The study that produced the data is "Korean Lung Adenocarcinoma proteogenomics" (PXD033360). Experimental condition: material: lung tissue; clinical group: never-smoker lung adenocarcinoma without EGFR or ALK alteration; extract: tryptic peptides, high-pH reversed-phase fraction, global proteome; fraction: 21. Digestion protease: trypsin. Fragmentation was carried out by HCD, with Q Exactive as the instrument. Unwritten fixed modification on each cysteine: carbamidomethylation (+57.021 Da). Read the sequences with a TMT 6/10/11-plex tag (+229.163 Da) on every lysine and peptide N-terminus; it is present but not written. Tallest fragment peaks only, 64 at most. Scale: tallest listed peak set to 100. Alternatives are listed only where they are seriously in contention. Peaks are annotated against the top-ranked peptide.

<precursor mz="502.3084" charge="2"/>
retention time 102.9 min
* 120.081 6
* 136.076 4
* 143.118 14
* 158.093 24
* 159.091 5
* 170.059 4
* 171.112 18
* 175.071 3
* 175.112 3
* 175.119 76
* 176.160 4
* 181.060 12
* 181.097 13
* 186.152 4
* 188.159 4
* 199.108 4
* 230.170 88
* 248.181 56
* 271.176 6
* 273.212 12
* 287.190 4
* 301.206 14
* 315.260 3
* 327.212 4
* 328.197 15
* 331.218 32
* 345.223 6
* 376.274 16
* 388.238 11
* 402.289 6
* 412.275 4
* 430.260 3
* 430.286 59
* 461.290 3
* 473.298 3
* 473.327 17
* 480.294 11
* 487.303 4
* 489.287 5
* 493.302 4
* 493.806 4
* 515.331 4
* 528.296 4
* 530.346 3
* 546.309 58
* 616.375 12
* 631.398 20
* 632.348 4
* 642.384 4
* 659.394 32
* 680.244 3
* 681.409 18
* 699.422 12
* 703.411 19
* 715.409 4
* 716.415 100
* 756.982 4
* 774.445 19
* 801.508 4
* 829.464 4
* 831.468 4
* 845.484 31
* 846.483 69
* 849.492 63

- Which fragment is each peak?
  {"175.119": "y1", "345.223": "y3", "515.331": "y5", "616.375": "y6", "703.411": "y7", "301.206": "b1", "388.238": "b2", "489.287": "b3", "546.309": "b4", "659.394": "b5", "716.415": "b6", "158.093": "y1-NH3", "271.176": "y2-NH3", "327.212": "y3-H2O", "328.197": "y3-NH3", "528.296": "b4-H2O", "273.212": "a1", "461.290": "a3", "631.398": "a5", "493.302": "parent-H2O^2", "230.170": "tag ion", "493.806": "parent-H2O^2 iso1"}

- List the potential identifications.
  ASTGLGIR
ID confidence: very strong, 99%

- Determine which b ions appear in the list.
  b1, b2, b3, b4, b5 and b6.